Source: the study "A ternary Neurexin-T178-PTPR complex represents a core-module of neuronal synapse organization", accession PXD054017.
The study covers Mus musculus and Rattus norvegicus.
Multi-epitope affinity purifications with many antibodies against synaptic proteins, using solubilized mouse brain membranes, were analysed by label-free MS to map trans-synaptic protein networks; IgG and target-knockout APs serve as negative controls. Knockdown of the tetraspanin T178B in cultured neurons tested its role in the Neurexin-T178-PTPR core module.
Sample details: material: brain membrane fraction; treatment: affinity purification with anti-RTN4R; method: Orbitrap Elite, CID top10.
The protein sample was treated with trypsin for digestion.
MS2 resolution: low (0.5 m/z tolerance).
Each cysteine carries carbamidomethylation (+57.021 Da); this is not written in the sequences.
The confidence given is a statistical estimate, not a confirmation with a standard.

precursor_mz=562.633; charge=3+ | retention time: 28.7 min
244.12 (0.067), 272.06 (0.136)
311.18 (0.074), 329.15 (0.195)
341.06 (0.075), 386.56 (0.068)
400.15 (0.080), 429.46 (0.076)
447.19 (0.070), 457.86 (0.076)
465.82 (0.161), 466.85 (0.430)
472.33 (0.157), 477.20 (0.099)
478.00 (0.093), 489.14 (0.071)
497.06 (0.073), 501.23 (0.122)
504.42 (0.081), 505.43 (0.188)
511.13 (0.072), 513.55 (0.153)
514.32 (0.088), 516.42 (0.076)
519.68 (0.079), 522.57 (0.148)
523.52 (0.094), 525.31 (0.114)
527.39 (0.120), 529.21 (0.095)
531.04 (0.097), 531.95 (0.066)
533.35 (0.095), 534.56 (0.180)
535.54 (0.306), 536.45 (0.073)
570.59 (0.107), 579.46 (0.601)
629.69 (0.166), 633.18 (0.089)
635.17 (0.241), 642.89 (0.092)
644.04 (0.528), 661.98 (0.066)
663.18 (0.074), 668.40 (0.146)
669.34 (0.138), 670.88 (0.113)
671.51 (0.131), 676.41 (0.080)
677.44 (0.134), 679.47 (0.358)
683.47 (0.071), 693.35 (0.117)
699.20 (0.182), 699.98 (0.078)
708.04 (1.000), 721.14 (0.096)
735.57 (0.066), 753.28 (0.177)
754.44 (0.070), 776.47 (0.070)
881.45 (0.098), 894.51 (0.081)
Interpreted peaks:
  708.04 y14^2 or b15^2
  579.46 y11^2
  644.04 y12^2
  466.85 y8^2
  679.47 y6 or y13^2
  329.15 b4
  505.43 y15^3
  629.69 b14^2
  472.33 b15^3 or y14^3
  272.06 y2 or b3
  501.23 a6
  525.31 y4
  529.21 b6
  504.42 b11^2
  400.15 b5
  311.18 b4-H2O
  511.13 b6-H2O
  776.47 y7
  244.12 a3
Sequence: [+27.9949]-GSVGAEAPGRPPGPRPR, probability 0.85
Monoisotopic mass: 1684.8757 Da; Explained intensity: 48%; Cleavages seen: 9 of 16; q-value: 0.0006; From protein: MKIAA1232 protein (Dlg3, Q80TH1); Protein positions: 54-70; Protein's organism: Mus musculus; Measured neutral mass: 1684.877 Da